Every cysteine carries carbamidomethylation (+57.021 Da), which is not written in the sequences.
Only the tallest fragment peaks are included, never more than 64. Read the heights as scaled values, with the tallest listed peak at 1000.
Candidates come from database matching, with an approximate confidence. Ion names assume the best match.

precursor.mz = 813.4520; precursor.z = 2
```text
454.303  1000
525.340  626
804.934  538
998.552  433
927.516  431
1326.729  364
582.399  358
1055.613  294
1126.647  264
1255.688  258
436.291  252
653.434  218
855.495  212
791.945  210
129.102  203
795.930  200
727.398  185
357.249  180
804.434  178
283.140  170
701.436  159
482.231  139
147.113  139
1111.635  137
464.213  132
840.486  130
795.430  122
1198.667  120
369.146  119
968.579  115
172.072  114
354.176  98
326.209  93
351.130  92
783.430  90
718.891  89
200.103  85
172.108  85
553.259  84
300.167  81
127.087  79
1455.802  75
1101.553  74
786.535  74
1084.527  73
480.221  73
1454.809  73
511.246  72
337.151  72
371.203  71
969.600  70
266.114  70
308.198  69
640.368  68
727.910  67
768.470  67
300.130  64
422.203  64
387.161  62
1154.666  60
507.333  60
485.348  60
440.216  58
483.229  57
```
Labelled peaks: 147.113 is y1, 357.249 is y3, 454.303 is y4, 525.340 is y5, 640.368 is y6, 727.398 is y7, 840.486 is y8, 927.516 is y9, 998.552 is y10, 1111.635 is y11, 1198.667 is y12, 1255.688 is y13, 1326.729 is y14, 172.108 is b1, 300.167 is b2, 371.203 is b3, 1101.553 is b11, 129.102 is y1-H2O, 436.291 is y4-H2O, 718.891 is y15-H2O^2, 283.140 is b2-NH3, 354.176 is b3-NH3, 1084.527 is b11-NH3, 804.434 is precursor-H2O^2, 804.934 is precursor-NH3^2, 200.103 is int QA, 308.198 is int PPL
Call: (carb)-KQAGSLASLSDAPPLK
Reliability: 0.90
Modifications: carbamylation on the N-terminus; Molecular formula: C70H120N20O24; Precursor mass error: +6.8 ppm; Matched intensity: 59%; Neutral mass: 1624.889 Da

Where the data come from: Sample species: Homo sapiens. The digesting enzyme was trypsin. The peptide ions were fragmented by HCD.